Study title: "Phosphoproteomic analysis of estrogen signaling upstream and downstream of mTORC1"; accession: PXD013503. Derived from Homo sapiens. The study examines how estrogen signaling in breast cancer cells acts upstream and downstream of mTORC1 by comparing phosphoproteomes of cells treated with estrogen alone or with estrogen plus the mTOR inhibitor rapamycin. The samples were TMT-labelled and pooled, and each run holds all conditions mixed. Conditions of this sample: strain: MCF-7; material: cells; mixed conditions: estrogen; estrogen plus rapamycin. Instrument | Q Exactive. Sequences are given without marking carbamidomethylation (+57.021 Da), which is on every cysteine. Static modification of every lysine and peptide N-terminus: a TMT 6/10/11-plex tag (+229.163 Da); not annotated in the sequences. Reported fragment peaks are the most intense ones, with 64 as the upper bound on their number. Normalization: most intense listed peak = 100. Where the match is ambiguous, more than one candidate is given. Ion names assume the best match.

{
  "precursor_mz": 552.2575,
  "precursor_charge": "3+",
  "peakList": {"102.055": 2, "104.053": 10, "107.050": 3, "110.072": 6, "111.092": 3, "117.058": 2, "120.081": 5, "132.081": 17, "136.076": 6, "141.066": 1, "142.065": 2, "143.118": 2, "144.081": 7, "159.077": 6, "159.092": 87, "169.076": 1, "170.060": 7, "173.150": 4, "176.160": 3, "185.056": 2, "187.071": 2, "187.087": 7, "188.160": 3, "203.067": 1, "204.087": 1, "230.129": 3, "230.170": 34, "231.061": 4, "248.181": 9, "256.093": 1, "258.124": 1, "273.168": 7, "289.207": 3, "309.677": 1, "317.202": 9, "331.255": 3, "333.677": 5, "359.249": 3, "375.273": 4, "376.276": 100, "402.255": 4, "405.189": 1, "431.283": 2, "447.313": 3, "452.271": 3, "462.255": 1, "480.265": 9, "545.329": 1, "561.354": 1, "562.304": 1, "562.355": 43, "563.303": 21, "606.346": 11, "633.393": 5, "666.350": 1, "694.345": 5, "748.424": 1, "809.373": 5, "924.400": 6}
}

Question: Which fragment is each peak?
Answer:
376.276  y1
562.355  y2
633.393  y3
748.424  y4
317.202  b1
480.265  b2
359.249  y1-NH3
545.329  y2-NH3
273.168  y2-NH3^2
462.255  b2-H2O
563.303  b3-H3PO4
694.345  b4-H3PO4
809.373  b5-H3PO4
924.400  b6-H3PO4
289.207  a1
452.271  a2
159.077  int DA-CO
187.071  int DA
203.067  int DD-CO
230.129  int AW-CO
231.061  int DD
258.124  int AW
104.053  Imm-M
136.076  Imm-Y
159.092  Imm-W
230.170  cleaved tag

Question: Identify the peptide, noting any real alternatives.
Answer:
  SYT(ph)MDDAWK (99%)

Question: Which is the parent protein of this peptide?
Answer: LIM domain only protein 7 (LMO7, Q8WWI1), residues 930 to 938.

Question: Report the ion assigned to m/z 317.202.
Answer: What appears at m/z 317.202 is b1, namely the first residue (S), charge 1+.

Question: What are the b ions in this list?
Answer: b1 and b2.